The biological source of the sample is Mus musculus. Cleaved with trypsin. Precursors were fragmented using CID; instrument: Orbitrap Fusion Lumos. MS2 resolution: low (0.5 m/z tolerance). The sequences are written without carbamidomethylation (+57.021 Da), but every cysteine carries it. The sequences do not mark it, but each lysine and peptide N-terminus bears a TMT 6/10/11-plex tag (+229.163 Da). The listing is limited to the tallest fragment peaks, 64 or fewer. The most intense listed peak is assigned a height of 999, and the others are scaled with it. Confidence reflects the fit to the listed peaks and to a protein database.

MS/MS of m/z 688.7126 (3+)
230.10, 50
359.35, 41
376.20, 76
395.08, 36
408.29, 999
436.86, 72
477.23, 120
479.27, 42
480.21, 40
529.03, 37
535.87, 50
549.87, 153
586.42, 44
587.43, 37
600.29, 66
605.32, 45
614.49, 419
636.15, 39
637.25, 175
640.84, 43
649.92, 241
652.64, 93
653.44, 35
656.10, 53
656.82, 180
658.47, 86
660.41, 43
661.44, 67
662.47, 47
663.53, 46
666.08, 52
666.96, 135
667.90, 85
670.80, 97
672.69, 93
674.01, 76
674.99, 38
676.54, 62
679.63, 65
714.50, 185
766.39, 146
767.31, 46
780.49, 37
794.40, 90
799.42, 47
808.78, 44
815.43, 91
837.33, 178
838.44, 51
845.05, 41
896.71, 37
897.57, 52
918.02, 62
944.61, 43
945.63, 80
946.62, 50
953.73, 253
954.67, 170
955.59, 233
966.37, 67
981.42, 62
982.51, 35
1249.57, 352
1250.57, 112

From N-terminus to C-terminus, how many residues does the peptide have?
12 amino acid residues.

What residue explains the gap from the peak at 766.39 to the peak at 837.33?
For a gap of 70.94, the match is alanine (A), with residue mass 71.04.

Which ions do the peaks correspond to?
376.20 = y1 +K; 477.23 = y2 +T; 637.25 = y3 +C; 766.39 = y4 +E; 837.33 = y5 +A; 966.37 = y6 +E; 1249.57 = y9 +GPE; 815.43 = b3 +KLD; 408.29 = b3 2+; 436.86 = b4 2+ +G; 549.87 = b6 2+ +PE; 614.49 = b7 2+ +E; 649.92 = b8 2+ +A; 714.50 = b9 2+ +E; 794.40 = b10 2+ +C; 845.05 = b11 2+ +T; 767.31 = y4 M+1; 838.44 = y5 M+1; 1250.57 = y9 M+1

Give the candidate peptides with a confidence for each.
KLDGPEEAECTK - 0.99

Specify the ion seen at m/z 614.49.
That's b7 2+ at m/z 614.49, in other words the first 7 residues (KLDGPEE), charge 2+.

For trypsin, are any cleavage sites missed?
1, C-terminal to K1.